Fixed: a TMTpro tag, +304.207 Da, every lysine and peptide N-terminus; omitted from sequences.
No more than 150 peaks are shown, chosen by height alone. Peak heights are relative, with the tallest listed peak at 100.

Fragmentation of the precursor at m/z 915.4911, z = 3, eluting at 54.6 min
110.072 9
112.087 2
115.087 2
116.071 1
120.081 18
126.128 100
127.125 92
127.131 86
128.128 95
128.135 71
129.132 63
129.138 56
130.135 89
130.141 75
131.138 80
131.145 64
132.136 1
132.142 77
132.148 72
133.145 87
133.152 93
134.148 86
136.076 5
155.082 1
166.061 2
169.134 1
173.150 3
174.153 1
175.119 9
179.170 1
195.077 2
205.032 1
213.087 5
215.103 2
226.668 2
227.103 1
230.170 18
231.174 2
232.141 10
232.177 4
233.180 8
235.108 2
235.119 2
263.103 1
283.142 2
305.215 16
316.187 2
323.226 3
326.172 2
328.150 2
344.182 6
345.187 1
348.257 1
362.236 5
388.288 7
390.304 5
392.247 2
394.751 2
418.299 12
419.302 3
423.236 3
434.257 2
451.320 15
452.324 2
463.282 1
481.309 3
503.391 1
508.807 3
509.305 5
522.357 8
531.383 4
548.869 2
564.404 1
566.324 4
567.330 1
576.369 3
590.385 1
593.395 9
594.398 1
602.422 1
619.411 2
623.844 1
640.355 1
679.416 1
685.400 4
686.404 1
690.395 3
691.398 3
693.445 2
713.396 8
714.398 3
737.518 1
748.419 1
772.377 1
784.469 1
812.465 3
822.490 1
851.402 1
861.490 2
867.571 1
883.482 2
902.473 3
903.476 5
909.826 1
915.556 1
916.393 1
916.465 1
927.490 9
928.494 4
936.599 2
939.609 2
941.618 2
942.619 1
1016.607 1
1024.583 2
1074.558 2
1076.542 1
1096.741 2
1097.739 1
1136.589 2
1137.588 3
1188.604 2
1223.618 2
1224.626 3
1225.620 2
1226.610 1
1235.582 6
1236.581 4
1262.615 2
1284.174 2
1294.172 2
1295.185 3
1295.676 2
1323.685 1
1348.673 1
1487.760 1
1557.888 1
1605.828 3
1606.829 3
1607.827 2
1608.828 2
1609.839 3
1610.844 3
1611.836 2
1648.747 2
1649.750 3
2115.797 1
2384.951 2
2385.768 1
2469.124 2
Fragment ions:
y1: 451.32
y2: 522.36
y3: 593.40
y5: 1096.74
y5^2+: 548.87
b1: 362.24
b2: 509.31
b3: 566.32
b4: 713.40
b5: 812.47
b6: 927.49
b7: 1074.56
b8: 1188.60
b12: 1648.75
b14^2+: 1076.54
y3-17: 576.37
a2: 481.31
a4: 685.40
a5: 784.47
prec-17^3+: 909.83
internal-EDAK: 748.42
Imm-F: 120.08
cleaved tag: 305.22
reporter ion: 126.13
reporter ion: 127.13
reporter ion: 127.13
reporter ion: 128.13
reporter ion: 128.14
reporter ion: 129.13
reporter ion: 129.14
reporter ion: 130.14
reporter ion: 130.14
reporter ion: 131.14
reporter ion: 131.15
reporter ion: 132.14
reporter ion: 132.14
reporter ion: 132.15
reporter ion: 133.15
reporter ion: 133.15
reporter ion: 134.15
y1 iso1: 452.32
b3 iso1: 567.33
y3 iso1: 594.40
a4 iso1: 686.40
b4 iso1: 714.40
b6 iso1: 928.49
y5 iso1: 1097.74
b12 iso1: 1649.75
Shortlist:
* GFGFVDFNSEEDAKAAK 0.99
Modifications: only the fixed ones
Monoisotopic mass: 2743.4639 Da
Error: -4.5 ppm
Matched intensity: 84%
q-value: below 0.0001
Species: Homo sapiens
Neutral mass: 2743.451 Da
Residues the ladder does not order: S9-D12, A13-K14

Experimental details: Sampled organism(s): Homo sapiens. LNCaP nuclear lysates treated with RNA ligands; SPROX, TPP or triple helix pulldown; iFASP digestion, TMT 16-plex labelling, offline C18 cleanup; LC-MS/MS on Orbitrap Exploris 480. Recorded for this sample: strain: LNCaP; material: nuclear lysate. Protease: trypsin. MS/MS on Orbitrap Exploris 480, fragmentation by HCD.